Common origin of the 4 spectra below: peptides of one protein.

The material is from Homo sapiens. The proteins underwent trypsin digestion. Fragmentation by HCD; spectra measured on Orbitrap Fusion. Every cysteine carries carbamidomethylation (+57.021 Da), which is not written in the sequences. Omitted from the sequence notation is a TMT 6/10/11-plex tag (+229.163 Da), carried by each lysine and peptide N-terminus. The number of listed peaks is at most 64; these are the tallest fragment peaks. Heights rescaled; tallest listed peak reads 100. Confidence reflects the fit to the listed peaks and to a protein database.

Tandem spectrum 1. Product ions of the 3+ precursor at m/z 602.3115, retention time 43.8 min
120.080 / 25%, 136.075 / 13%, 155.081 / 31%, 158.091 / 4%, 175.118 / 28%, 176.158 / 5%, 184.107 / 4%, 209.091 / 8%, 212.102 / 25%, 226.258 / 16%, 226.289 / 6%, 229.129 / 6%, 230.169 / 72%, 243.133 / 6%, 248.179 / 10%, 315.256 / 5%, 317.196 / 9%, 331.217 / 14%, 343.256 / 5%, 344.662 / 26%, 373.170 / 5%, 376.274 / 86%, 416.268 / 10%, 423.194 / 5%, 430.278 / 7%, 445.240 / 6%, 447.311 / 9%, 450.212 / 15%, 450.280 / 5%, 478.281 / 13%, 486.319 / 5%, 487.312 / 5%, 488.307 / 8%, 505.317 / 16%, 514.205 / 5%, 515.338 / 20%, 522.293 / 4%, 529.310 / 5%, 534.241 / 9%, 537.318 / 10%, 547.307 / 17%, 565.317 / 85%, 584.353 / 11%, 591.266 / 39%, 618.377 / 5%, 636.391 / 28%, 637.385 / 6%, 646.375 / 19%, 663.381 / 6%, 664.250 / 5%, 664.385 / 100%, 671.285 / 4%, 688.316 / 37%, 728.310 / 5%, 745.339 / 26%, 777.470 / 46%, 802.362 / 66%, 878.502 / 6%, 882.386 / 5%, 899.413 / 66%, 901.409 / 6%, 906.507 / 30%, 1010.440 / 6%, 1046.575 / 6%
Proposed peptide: TFSVLEPGGPGGCAAR, probability 99%
Marked peaks: 175.118 y1 +R | 317.196 y3 +AA | 534.241 y5 +GC | 591.266 y6 +G | 688.316 y7 +P | 344.662 y7^2+ | 745.339 y8 +G | 373.170 y8^2+ | 802.362 y9 +G | 899.413 y10 +P | 450.212 y10^2+ | 331.217 b1 +T | 478.281 b2 +F | 565.317 b3 +S | 664.385 b4 +V | 777.470 b5 +L | 906.507 b6 +E | 158.091 y1-NH3 | 229.129 y2-NH3 | 671.285 y7-NH3 | 728.310 y8-NH3 | 882.386 y10-NH3 | 1010.440 y11-H2O | 547.307 b3-H2O | 646.375 b4-H2O | 537.318 a3 | 636.391 a4 | 155.081 int. PG | 212.102 int. PGG | 243.133 int. LE | 423.194 int. PGGPGG | 514.205 int. PGGCAA | 120.080 F immonium | 230.169 tag ion

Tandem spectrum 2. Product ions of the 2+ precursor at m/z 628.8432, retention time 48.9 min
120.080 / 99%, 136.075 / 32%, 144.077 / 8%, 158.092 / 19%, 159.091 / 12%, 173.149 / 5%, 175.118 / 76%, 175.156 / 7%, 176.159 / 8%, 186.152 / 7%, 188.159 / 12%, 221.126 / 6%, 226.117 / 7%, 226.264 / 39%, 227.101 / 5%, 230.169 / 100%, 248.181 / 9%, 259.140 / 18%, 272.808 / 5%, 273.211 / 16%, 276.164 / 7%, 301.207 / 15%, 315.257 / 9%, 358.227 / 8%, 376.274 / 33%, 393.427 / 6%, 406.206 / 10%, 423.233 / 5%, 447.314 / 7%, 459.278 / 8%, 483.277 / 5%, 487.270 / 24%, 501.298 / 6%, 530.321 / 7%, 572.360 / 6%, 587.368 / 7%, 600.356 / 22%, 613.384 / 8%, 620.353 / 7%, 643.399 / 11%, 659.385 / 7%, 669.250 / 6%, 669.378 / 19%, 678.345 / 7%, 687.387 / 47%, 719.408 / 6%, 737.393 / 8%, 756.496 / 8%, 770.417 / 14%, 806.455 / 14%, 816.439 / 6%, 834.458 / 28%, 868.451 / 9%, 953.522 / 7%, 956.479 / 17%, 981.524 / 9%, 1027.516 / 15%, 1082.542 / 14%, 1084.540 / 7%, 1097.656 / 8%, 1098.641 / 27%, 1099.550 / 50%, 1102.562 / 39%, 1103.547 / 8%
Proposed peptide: AGELSFFTR, probability 99%
Marked peaks: 175.118 y1 +R | 276.164 y2 +T | 423.233 y3 +F | 770.417 y6 +LSF | 956.479 y8 +GE | 301.207 b1 +A | 358.227 b2 +G | 487.270 b3 +E | 600.356 b4 +L | 687.387 b5 +S | 834.458 b6 +F | 981.524 b7 +F | 158.092 y1-NH3 | 259.140 y2-NH3 | 406.206 y3-NH3 | 669.378 b5-H2O | 816.439 b6-H2O | 273.211 a1 | 459.278 a3 | 572.360 a4 | 806.455 a6 | 953.522 a7 | 120.080 F immonium | 230.169 tag ion

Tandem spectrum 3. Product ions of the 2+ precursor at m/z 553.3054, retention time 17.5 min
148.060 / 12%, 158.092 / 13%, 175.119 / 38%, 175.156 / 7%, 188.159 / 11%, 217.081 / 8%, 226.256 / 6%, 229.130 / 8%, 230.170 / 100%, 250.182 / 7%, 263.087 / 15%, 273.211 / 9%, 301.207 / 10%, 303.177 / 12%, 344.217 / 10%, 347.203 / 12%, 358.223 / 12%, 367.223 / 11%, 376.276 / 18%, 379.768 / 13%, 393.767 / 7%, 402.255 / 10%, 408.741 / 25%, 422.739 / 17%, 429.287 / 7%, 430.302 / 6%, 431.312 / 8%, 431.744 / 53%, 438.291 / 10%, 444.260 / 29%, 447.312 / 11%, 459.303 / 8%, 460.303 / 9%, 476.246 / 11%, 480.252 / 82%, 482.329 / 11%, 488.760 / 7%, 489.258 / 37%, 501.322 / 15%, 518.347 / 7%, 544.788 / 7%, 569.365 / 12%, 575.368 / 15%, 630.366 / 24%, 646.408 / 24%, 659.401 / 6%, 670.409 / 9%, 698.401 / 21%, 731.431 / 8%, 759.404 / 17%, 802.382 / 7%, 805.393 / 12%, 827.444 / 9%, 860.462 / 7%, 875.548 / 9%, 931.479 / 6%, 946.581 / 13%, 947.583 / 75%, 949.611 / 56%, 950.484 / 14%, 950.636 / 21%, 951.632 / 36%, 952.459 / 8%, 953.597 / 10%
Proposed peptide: ATVEETAR, probability 99%
Marked peaks: 175.119 y1 +R | 347.203 y3 +TA | 476.246 y4 +E | 301.207 b1 +A | 402.255 b2 +T | 501.322 b3 +V | 630.366 b4 +E | 759.404 b5 +E | 860.462 b6 +T | 158.092 y1-NH3 | 229.130 y2-NH3 | 273.211 a1 | 544.788 parent-NH3^2+ | 230.170 tag ion

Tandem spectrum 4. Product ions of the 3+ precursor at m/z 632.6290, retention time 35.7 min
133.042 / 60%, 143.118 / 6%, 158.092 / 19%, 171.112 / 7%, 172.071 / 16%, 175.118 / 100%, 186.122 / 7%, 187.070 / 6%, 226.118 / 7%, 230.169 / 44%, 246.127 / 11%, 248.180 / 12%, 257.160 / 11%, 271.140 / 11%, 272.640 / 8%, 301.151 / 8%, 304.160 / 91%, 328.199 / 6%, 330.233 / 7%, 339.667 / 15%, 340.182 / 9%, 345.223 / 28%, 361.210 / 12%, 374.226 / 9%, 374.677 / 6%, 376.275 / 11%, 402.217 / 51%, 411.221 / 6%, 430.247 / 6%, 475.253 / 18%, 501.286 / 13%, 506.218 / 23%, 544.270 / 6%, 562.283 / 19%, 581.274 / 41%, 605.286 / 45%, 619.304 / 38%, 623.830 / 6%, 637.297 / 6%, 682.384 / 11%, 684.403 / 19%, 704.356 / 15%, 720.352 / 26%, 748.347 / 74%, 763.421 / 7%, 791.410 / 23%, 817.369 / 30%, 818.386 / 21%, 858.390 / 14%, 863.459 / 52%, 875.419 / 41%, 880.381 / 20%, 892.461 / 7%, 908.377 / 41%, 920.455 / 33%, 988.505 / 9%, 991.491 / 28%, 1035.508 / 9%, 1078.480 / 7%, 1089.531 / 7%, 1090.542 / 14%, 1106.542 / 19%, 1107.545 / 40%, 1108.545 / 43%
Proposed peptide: MNSGECLGNVVSDER, probability 99%
Marked peaks: 175.118 y1 +R | 304.160 y2 +E | 506.218 y4 +SD | 605.286 y5 +V | 704.356 y6 +V | 875.419 y8 +GN | 988.505 y9 +L | 361.210 b1 +M | 475.253 b2 +N | 562.283 b3 +S | 619.304 b4 +G | 748.347 b5 +E | 908.377 b6 +C | 1078.480 b8 +LG | 158.092 y1-NH3 | 858.390 y8-NH3 | 544.270 b3-H2O | 720.352 a5 | 880.381 a6 | 143.118 int. LG-CO | 171.112 int. LG | 172.071 int. GN | 187.070 int. GE | 271.140 int. GNV | 133.042 C(cam) immonium | 230.169 tag ion

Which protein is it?
N-acetylglucosamine-1-phosphodiester alpha-N-acetylglucosaminidase (NAGPA, Q9UK23).

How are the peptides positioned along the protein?
TFSVLEPGGPGGCAAR (103-118), ATVEETAR (121-128), MNSGECLGNVVSDER (143-157), AGELSFFTR (439-447).

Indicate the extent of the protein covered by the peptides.
48 of 515 residues, which is 9%.